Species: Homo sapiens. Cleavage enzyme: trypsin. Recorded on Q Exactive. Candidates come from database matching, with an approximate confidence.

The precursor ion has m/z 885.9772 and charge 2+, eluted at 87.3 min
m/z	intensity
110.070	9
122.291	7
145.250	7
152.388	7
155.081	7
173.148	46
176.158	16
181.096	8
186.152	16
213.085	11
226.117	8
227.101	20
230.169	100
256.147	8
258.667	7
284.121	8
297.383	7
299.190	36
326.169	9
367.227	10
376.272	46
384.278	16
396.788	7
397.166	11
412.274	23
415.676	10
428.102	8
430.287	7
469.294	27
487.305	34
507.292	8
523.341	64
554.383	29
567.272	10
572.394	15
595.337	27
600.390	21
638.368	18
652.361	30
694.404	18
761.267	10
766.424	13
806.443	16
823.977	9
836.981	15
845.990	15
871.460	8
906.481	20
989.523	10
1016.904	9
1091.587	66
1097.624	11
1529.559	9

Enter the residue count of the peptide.
11 residues in total.

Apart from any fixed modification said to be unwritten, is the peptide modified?
Yes, it bears a TMT 6/10/11-plex tag on the N-terminus, phosphorylation on S1 and a TMT 6/10/11-plex tag on K11.

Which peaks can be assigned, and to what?
376.272: y1 +K[+229.1629]
523.341: y2 +F
638.368: y3 +D
766.424: y4 +Q
1091.587: y7 +PEV
397.166: b1 +[+229.1629]-S[+79.9663]
567.272: b3 +IG
412.274: b2-H3PO4
469.294: b3-H3PO4
836.981: prec-H3PO4++
326.169: internal PEV
230.169: whole tag

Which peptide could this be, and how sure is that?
{"[+229.1629]-S[+79.9663]IGIPEVQDFK[+229.1629]": "99%"}

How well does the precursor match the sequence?
That is an error of +1.6 ppm, since the calculated m/z is 885.9758.

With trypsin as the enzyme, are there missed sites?
None.

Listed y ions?
y1, y2, y3, y4 and y7.

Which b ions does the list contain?
b1 and b3.